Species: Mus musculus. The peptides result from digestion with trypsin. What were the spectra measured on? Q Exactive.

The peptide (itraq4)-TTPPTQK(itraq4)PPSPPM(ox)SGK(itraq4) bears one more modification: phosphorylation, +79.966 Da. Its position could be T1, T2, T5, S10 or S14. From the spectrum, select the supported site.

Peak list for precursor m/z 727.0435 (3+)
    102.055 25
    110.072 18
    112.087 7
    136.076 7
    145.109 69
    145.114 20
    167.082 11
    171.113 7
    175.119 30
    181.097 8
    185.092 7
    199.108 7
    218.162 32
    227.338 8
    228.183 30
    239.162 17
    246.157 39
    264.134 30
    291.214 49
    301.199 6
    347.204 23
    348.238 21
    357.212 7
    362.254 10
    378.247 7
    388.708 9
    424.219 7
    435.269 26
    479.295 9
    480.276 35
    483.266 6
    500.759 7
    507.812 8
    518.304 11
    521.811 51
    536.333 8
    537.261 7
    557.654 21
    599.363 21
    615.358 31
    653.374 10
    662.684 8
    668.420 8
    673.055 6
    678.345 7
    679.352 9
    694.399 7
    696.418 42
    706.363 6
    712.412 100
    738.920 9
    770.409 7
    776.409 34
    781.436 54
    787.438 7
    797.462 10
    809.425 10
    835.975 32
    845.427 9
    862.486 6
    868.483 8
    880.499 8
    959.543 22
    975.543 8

With the modification at S10, the peptide reads (itraq4)-TTPPTQK(itraq4)PPS(ph)PPM(ox)SGK(itraq4). y3 at 435.269, y5 at 679.352 and y6 at 776.409 will fit S10 but will not fit S14. The ion evidence from b7^2 at 521.811 and b6 at 770.409 matches a modified S10 and not a modification on T5. The site that agrees with b2 at 347.204, b7^2 at 521.811 and b6 at 770.409 is S10 and not T2.

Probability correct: 0.99
Ions assigned: {"145.109": "tag ion", "218.162": "a1", "246.157": "b1", "291.214": "y1", "347.204": "b2", "348.238": "y2", "388.708": "y6^2", "424.219": "int PPTQ", "435.269": "y3", "518.304": "y4-64", "521.811": "b7^2", "599.363": "int PTQK(itraq4)", "615.358": "y5-64", "653.374": "b10-98^2", "679.352": "y5", "696.418": "int PPTQK(itraq4)", "712.412": "y6-64", "770.409": "b6", "776.409": "y6", "845.427": "y7-98"}